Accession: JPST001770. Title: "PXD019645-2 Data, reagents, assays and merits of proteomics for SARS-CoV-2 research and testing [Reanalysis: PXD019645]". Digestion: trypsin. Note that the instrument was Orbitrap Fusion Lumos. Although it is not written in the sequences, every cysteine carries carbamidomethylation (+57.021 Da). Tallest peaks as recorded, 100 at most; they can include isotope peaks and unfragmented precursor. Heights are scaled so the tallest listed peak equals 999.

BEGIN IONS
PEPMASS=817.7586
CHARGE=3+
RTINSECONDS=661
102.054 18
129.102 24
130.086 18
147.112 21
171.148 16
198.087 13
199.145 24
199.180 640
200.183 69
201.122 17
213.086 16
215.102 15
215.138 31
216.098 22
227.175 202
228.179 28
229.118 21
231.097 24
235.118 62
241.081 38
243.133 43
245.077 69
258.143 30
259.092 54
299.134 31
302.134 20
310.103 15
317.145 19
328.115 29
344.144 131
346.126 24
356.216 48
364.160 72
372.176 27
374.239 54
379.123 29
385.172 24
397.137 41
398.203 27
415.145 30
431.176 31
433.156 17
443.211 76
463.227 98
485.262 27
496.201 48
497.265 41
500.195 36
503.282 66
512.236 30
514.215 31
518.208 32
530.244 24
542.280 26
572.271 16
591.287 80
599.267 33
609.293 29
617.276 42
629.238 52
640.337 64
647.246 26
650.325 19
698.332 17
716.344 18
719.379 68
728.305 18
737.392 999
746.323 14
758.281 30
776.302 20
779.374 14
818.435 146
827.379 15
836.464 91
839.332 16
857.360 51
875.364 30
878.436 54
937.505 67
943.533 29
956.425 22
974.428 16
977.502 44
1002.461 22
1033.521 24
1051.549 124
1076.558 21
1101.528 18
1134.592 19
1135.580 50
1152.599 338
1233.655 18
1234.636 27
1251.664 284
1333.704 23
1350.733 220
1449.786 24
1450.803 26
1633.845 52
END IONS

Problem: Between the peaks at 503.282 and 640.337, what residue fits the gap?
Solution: The distance between the peaks is 137.055, which fits the residue mass of histidine (H), 137.059.

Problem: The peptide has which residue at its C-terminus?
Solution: Lysine, i.e. K.

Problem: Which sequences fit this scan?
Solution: LIEESSVDEVVVTNTVPHEVQK, probability 99%

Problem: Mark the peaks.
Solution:
imm. E	102.054
y1-H2O+	129.102
y1-NH3+	130.086
y1+	147.112
int(VV-CO)	171.148
int(TN-H2O)	198.087
int(VV)	199.145
a2+	199.180
a2+ M+1	200.183
int(VT)	201.122
int(VD)	215.102
int(IE-CO)	215.138
int(TN)	216.098
b2+	227.175
b2+ M+1	228.179
int(EV)	229.118
int(EE-CO)	231.097
int(PH)	235.118
int(EE-H2O)	241.081
int(IE)	243.133
int(DE)	245.077
y2-NH3+	258.143
int(EE)	259.092
int(TNT-H2O)	299.134
int(SVD)	302.134
int(TNT)	317.145
int(EES-H2O)	328.115
int(VDE)	344.144
int(EES)	346.126
b3+	356.216
int(PHE)	364.160
int(IEE)	372.176
y3+	374.239
int(SVDE)	431.176
int(EESS)	433.156
int(VDEV)	443.211
int(VPHE)	463.227
b4+	485.262
y4+	503.282
int(PHEVQ)	591.287
y5+	640.337
y6-H2O+	719.379
y6+	737.392
y7+	836.464
y8+	937.505
b9+	1002.461
y9+	1051.549
b10+	1101.528
y10-H2O+	1134.592
y10-NH3+	1135.580
y10+	1152.599
y11-H2O+	1233.655
y11-NH3+	1234.636
y11+	1251.664
y12-NH3+	1333.704
y12+	1350.733
y13+	1449.786

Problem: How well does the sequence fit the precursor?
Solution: theoretical_mz=817.7586; error=0.0 ppm.

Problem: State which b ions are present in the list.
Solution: b2, b3, b4, b9 and b10.

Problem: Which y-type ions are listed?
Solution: y1, y3, y4, y5, y6, y7, y8, y9, y10, y11, y12 and y13.

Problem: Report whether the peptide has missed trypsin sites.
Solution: None.